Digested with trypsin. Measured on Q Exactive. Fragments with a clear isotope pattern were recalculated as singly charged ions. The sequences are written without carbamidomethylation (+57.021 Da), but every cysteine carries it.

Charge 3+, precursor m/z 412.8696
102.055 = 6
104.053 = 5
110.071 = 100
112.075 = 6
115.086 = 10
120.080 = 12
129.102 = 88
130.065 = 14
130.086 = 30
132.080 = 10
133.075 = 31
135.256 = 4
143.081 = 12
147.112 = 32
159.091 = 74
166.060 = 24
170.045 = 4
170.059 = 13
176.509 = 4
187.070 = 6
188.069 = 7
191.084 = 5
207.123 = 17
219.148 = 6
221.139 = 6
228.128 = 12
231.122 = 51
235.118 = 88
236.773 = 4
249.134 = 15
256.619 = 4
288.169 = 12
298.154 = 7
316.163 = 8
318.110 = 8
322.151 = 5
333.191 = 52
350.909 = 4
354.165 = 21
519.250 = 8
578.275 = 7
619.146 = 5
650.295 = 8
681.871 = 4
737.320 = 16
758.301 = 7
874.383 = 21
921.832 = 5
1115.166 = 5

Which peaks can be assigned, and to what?
y1 +K	147.112
y2 +W	333.191
y4 +GE	519.250
y5 +M	650.295
y6 +S	737.320
y7 +H	874.383
y1-H2O	129.102
y1-NH3	130.086
y2-NH3	316.163
b2-NH3	249.134
GE internal	187.070
HP-CO internal	207.123
HP internal	235.118
MGE internal	318.110
PHS internal	322.151
E immonium	102.055
M immonium	104.053
H immonium	110.071
W immonium	159.091

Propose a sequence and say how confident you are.
KHPHSMGEWK, secure, 99%

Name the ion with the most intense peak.
m/z 110.071 = H immonium; the immonium ion of histidine.